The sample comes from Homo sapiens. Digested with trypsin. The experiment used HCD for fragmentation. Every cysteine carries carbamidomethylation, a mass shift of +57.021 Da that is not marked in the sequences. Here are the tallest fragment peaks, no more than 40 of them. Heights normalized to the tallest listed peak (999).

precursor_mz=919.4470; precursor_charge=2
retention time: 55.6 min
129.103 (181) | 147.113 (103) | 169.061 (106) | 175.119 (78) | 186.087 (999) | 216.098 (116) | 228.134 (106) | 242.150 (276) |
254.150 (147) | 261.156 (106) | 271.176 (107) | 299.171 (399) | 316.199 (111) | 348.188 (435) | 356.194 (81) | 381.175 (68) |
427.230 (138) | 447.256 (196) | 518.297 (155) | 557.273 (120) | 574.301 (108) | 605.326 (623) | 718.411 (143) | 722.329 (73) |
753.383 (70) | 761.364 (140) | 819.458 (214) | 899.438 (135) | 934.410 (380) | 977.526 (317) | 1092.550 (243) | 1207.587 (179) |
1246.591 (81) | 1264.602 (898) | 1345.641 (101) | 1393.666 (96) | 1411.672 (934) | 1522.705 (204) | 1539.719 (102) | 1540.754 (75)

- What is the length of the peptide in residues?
  Number of residues: 18.

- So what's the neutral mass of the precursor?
  (m/z − 1.00728) × 2 = 1836.879 Da.

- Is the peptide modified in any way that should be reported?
  Yes, the peptide is modified: deamidation on N8.

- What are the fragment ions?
  m/z 129.103: y1-H2O
m/z 147.113: y1
m/z 169.061: b2-NH3
m/z 186.087: b2
m/z 228.134: int NI
m/z 242.150: int IQ
m/z 261.156: y2
m/z 271.176: a3
m/z 299.171: b3
m/z 348.188: y3
m/z 356.194: int NIQ
m/z 427.230: b4
m/z 447.256: y4
m/z 518.297: y5
m/z 557.273: b5-NH3
m/z 574.301: b5
m/z 605.326: y6
m/z 718.411: y7
m/z 761.364: y15-H2O(2+)
m/z 819.458: y8
m/z 977.526: y10
m/z 1092.550: y11
m/z 1207.587: y12
m/z 1246.591: y13-H2O
m/z 1264.602: y13
m/z 1393.666: y14-H2O
m/z 1411.672: y14
m/z 1522.705: y15-NH3
m/z 1539.719: y15

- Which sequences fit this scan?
    ANIQFGDN[Deamidated]GTTISAVSNK: very strong, 99%

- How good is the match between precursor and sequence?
  The error is -3.2 ppm relative to the theoretical m/z of 919.4500.

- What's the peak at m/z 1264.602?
  The peak at m/z 1264.602 belongs to y13, i.e. the last 13 residues (GDNGTTISAVSNK), charge 1+.

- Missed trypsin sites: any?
  No missed cleavages.